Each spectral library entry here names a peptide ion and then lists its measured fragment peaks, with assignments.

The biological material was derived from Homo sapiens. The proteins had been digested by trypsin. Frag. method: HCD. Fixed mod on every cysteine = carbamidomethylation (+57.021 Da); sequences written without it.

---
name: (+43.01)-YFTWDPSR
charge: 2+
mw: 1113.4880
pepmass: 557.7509
m_z: [180.084, 183.188, 207.076, 221.128, 224.228, 231.095, 232.165, 249.124, 260.138, 283.143, 288.135, 288.202, 290.170, 311.138, 337.316, 339.200, 341.192, 342.176, 354.143, 359.203, 391.261, 394.177, 403.161, 412.186, 437.179, 445.710, 447.238, 467.707, 474.230, 478.305, 516.265, 524.771, 527.243, 527.832, 529.327, 530.784, 536.340, 536.842, 555.272, 567.273, 591.389, 610.302, 638.318, 653.427, 660.308, 668.356, 721.423, 737.416, 743.347, 751.399, 757.389, 761.355, 766.416, 771.343, 777.450, 802.425, 815.431, 840.406, 890.403, 908.423, 916.496, 964.521, 965.512, 1048.539]
y: [3, 6, 39, 6, 9, 5, 6, 4, 3, 17, 2, 1, 3, 6, 2, 11, 3, 6, 13, 100, 12, 3, 1, 3, 4, 11, 4, 2, 23, 4, 13, 5, 4, 2, 1, 4, 16, 76, 7, 2, 4, 6, 8, 7, 37, 5, 2, 3, 3, 3, 6, 59, 5, 5, 5, 5, 4, 6, 5, 33, 2, 6, 3, 6]
assignment: [null, null, "b1", "FT-CO internal", null, null, null, "FT internal", "TW-CO internal", null, "TW internal", null, null, null, null, null, "y3-H2O", "y3-NH3", "b2", "y3", null, null, "TWD internal", null, "b3-H2O", "y7-H2O²⁺", null, null, "y4", null, null, null, null, null, null, null, null, null, null, null, null, null, null, null, "y5", null, null, null, "y6-H2O", null, null, "y6", null, null, null, null, null, null, null, "y7", null, null, null, null]
Certainty: confident, 99%

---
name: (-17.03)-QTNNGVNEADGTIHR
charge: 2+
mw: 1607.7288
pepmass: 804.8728
m_z: [110.437, 132.152, 136.076, 152.291, 167.343, 175.120, 178.297, 204.707, 232.327, 233.180, 263.484, 309.905, 312.178, 326.744, 396.155, 425.261, 441.171, 481.170, 498.195, 534.232, 535.221, 552.244, 565.317, 569.270, 576.443, 580.237, 583.332, 683.507, 694.283, 698.355, 699.371, 769.390, 787.856, 795.860, 796.364, 840.352, 880.432, 898.443, 1012.485, 1168.586]
y: [3, 3, 4, 3, 4, 31, 4, 5, 5, 5, 5, 5, 27, 6, 8, 6, 9, 8, 100, 8, 11, 42, 7, 7, 5, 8, 47, 8, 10, 40, 10, 47, 11, 10, 33, 8, 8, 31, 93, 21]
assignment: [null, null, null, null, null, "y1", null, null, null, null, null, null, "y2", null, null, "y3", "b4", "b5-NH3", "b5", null, null, null, "y5-H2O", null, null, "b6-NH3", "y5", null, "b7-NH3", "y6", null, "y7", null, "p-H2O²⁺", "p-NH3²⁺", "b8", "y8-H2O", "y8", "y9", "y11"]
Certainty: confident, 99%

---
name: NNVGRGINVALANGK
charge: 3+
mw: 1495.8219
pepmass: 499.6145
m_z: [102.055, 105.066, 120.081, 129.103, 130.086, 140.424, 147.113, 157.133, 166.085, 184.071, 185.129, 186.124, 196.533, 204.133, 212.068, 216.099, 229.094, 290.184, 310.662, 311.134, 318.176, 325.177, 333.688, 356.240, 372.188, 379.494, 384.696, 385.661, 389.215, 391.247, 391.748, 396.197, 413.224, 423.682, 494.274, 502.298, 541.742, 556.390, 572.343, 573.335, 575.277, 576.836, 580.753, 585.341, 597.349, 626.370, 634.874, 672.411, 683.391, 691.902, 694.372, 697.402, 781.487, 782.487, 786.456, 808.406, 809.396, 822.450, 825.437, 852.518, 914.767, 917.551, 1048.509, 1197.229]
y: [22, 14, 14, 27, 15, 10, 17, 13, 9, 31, 10, 23, 9, 41, 16, 20, 71, 9, 9, 13, 42, 9, 15, 8, 15, 9, 8, 9, 68, 10, 17, 12, 9, 10, 9, 81, 8, 9, 9, 100, 9, 13, 9, 95, 15, 17, 63, 29, 21, 22, 17, 15, 22, 24, 20, 34, 13, 9, 38, 14, 8, 10, 13, 12]
assignment: [null, null, null, "y1-H2O", "y1-NH3", null, "y1", "AL-CO internal", null, null, "AL internal", "y2-H2O", null, "y2", "b2-NH3", null, "b2", null, null, "b3-NH3", "y3", null, null, null, "y4-NH3", null, null, null, "y4", null, null, null, "b8²⁺", null, null, "y5", null, null, null, "y6", null, "y12-NH3²⁺", null, "y12²⁺", null, "y13-NH3²⁺", "y13²⁺", "y7", "y14-NH3²⁺", "y14²⁺", "b7-NH3", null, null, null, "y8", "b8-NH3", null, null, "b8", null, null, null, null, null]
Certainty: confident, 99%